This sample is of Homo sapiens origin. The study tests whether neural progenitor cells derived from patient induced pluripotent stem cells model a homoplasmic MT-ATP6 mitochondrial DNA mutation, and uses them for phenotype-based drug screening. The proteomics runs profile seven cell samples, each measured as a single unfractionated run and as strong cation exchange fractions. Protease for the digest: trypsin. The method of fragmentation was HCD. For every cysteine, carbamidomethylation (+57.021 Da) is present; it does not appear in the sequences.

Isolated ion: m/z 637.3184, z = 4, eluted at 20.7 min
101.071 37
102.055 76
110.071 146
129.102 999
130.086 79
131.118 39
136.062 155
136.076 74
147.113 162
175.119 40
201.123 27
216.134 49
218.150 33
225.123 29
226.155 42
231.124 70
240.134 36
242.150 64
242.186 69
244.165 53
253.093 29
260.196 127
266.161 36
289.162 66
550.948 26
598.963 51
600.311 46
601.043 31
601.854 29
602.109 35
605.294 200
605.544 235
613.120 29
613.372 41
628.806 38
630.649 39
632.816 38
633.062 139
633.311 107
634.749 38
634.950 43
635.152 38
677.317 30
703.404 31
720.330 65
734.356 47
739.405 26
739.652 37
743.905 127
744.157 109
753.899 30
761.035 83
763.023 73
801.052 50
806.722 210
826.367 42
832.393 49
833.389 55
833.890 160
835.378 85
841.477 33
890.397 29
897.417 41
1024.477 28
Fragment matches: [(102.055, "immonium E"), (110.071, "immonium H"), (129.102, "y1-H2O"), (130.086, "y1-NH3"), (136.076, "immonium Y"), (147.113, "y1"), (242.186, "y2-H2O"), (260.196, "y2"), (266.161, "b2"), (605.294, "y21^4+"), (605.544, "y21^4+ isotope"), (632.816, "parent-H2O^4+"), (633.062, "parent-NH3^4+"), (633.311, "parent-NH3^4+ isotope"), (734.356, "y6"), (753.899, "y12^2+"), (761.035, "y20^3+"), (763.023, "b20^3+"), (806.722, "y21^3+"), (897.417, "y7")]
Assignment: KHDNEGSGSKRPKVEYSEEELK
Estimated probability: 90%
Modified residues: none; Chemical formula: C107H172N32O40; Precursor mass error: +1.4 ppm; Explained intensity: 57%; Protein match: X-ray repair cross-complementing protein 6 (XRCC6, P12956); Location: 544-565; Species: Homo sapiens; Measured neutral mass: 2545.244 Da; Order not fixed by the main ion series: D3-K10, R11-E15, S17-E20